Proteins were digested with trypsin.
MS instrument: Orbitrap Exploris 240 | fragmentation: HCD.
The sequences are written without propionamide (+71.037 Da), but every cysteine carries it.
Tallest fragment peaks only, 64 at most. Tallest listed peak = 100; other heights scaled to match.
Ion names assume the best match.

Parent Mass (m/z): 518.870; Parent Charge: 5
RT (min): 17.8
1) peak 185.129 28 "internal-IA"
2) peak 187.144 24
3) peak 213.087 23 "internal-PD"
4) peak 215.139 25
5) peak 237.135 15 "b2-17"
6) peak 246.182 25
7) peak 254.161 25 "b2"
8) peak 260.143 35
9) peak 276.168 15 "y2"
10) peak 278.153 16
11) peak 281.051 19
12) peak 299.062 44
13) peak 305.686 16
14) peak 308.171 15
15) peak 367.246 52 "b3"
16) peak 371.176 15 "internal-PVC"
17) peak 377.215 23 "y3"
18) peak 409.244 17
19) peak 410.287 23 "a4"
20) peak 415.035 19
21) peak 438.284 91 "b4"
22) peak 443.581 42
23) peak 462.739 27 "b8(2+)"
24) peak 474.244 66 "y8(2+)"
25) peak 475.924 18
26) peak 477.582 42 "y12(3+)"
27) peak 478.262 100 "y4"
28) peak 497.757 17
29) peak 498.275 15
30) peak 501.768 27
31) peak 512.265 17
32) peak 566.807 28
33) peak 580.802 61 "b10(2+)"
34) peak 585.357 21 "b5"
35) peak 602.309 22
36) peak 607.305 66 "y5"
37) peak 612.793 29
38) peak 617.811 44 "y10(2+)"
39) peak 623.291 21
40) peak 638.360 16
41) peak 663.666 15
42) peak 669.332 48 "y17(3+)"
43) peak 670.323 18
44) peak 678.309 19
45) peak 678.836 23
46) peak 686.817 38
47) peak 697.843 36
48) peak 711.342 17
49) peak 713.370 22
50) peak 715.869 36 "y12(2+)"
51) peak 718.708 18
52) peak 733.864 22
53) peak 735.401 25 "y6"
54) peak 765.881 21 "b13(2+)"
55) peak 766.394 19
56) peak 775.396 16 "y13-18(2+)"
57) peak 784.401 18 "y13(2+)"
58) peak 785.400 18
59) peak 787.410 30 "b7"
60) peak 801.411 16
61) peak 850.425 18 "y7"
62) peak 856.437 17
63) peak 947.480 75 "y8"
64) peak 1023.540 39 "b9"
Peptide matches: {"RPIAFSDHVHPVCLPDKETTTR": "99%"}
Mods: only the fixed ones | Chemical formula: C113H180N34O34S | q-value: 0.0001 | Stretches of unproven order: R1-P2, S6-D7, P11-V12, T21-R22